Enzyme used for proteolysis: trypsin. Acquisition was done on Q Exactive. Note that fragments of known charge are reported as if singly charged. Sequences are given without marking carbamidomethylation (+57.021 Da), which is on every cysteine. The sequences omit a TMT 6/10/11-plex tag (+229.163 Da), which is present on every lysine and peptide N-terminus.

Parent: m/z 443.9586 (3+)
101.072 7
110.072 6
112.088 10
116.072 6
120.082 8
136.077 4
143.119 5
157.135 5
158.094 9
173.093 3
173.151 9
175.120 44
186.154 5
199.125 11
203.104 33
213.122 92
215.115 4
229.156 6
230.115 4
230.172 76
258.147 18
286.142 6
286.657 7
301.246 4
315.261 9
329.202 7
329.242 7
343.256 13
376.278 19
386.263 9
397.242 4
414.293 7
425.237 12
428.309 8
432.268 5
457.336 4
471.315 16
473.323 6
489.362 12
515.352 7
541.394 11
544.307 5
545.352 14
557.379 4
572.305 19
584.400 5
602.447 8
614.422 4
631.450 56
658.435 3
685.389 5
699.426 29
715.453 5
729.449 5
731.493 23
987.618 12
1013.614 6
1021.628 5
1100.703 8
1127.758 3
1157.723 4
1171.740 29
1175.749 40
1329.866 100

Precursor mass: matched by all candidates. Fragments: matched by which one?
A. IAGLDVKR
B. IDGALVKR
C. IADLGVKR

Choice A (IAGLDVKR). Matching b and y ions: 8 for A, 5 for B and 6 for C.

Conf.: 99%
Explained peaks: 112.09: Imm-R-17, 158.09: y1-17, 175.12: y1, 230.17: cleaved tag, 286.14: internal-GLD, 315.26: a1, 343.26: b1, 414.29: b2, 471.32: b3, 515.35: y2-17, 584.40: b4, 614.42: y3-17, 631.45: y3, 699.43: b5, 729.45: y4-17, 987.62: y7, 1329.87: precursor